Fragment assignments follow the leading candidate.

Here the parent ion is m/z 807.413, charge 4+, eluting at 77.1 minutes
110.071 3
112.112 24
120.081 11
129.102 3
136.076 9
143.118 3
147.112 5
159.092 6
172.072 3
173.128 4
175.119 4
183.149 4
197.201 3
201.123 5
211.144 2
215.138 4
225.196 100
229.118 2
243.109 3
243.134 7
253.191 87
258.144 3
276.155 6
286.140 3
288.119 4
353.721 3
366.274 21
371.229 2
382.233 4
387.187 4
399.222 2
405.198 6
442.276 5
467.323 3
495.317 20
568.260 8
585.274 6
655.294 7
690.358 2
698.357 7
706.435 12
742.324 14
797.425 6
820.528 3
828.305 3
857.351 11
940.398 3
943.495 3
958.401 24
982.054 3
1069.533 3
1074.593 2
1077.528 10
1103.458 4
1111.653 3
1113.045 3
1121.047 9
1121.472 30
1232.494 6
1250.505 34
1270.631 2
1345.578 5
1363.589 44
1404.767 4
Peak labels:
ion	m/z
y1 +K	147.112
y2 +E	276.155
y3 +E	405.198
y4 +Y	568.260
y5 +S	655.294
y6 +S	742.324
y7 +D	857.351
y8 +T	958.401
y9 +Y	1121.472
y10 +E	1250.505
y11 +L	1363.589
y1-H2O	129.102
y2-H2O	258.144
y3-H2O	387.187
y9-H2O	1103.458
y10-H2O	1232.494
y11-H2O	1345.578
a2	143.118
immonium H	110.071
immonium Y	136.076
immonium W	159.092
Candidate peptides:
- LGYWNIRGLAHSIRLLLEYTDSSYEEK (high, 90%)
PTMs: none | Monoisotopic mass: 3225.6459 Da | Matched intensity: 36% | Cleavages seen: 11 of 26 | Organism: Homo sapiens | Precursor neutral mass: 3225.623 Da

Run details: In terms of species, the sample is from Homo sapiens. Sample details: clinical group: histologically normal; time: adult; material: rectum; extract: SDS-PAGE gel protein fractionation; method: gel fractionation, LTQ Orbitrap Elite; fraction: 20. Method used for fragmentation: HCD.